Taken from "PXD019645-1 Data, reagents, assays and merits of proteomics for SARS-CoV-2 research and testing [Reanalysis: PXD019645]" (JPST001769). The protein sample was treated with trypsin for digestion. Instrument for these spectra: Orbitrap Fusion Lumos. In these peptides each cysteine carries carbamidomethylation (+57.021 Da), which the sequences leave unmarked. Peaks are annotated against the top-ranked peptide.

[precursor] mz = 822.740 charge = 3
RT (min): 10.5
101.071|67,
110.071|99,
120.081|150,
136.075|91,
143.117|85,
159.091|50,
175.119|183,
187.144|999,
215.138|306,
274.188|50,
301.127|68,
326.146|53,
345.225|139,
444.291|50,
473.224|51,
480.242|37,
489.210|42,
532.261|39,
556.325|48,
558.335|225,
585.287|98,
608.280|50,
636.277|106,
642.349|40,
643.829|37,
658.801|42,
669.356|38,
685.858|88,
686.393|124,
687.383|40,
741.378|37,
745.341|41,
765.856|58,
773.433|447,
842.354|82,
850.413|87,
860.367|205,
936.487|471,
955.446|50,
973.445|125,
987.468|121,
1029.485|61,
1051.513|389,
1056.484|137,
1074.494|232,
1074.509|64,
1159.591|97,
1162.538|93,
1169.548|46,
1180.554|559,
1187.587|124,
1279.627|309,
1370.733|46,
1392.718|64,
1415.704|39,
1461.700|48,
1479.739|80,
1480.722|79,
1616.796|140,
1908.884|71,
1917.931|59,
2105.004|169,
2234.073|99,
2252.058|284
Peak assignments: y1+ at 175.119 | y2+ at 274.188 | y3+ at 345.225 | y4+ at 444.291 | y5+ at 558.335 | y6+ at 686.393 | y7+ at 773.433 | y8+ at 936.487 | y9+ at 1051.513 | y10+ at 1180.554 | y11+ at 1279.627 | y12+ at 1392.718 | y13+ at 1479.739 | y14+ at 1616.796 | y18+ at 2105.004 | y19+ at 2252.058 | b2+ at 215.138 | b7+ at 850.413 | b8+ at 987.468 | b9+ at 1074.494 | b10+ at 1187.587 | b11++ at 643.829 | b12+ at 1415.704 | b13++ at 765.856 | b16+ at 1908.884 | y6-NH3+ at 669.356 | y10-H2O+ at 1162.538 | y19-H2O+ at 2234.073 | b9-H2O+ at 1056.484 | b10-H2O++ at 585.287 | a2+ at 187.144 | a10+ at 1159.591 | int HY at 301.127 | int STH at 326.146 | int STHY at 489.210 | imm Q at 101.071 | imm H at 110.071 | imm F at 120.081 | imm Y at 136.075
Rank 1: TLFSTHYHSLVEDYSQNVAVR, high, 99%
Modified residues: none
Monoisotopic mass: 2465.1975 Da
Matched intensity: 81%
Order taken from the database: T1-L2, S4-Y7